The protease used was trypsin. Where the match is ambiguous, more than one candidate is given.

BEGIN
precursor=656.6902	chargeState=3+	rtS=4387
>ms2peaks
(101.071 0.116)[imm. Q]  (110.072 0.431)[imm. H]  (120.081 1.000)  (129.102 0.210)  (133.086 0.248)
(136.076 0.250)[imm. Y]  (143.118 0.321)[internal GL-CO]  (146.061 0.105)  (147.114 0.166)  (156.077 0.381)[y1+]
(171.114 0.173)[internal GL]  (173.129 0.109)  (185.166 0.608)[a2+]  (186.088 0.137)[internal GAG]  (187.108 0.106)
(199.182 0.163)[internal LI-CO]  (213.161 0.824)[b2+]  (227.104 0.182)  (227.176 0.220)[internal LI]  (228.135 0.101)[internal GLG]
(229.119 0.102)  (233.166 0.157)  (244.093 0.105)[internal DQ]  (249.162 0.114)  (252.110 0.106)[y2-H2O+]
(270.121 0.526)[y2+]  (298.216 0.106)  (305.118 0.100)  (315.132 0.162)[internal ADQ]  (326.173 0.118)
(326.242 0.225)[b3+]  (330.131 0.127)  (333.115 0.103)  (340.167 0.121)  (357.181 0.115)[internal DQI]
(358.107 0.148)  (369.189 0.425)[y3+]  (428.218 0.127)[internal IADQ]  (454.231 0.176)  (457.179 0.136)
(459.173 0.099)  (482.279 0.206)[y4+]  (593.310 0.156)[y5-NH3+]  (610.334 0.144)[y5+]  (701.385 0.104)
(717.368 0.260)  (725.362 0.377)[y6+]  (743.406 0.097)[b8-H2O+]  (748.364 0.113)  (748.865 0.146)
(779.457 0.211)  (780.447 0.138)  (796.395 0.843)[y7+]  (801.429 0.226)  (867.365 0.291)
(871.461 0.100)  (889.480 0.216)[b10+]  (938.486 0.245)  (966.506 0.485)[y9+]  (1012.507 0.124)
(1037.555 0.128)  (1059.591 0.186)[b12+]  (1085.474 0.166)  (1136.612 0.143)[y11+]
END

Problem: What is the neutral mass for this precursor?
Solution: Multiplying (m/z − 1.00728) by 3 gives a neutral mass of 1967.049 Da.

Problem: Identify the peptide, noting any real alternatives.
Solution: VLIYGAGSAGLGIADQIVNH
Confidence: 0.99

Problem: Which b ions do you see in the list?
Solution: b2, b3, b10 and b12.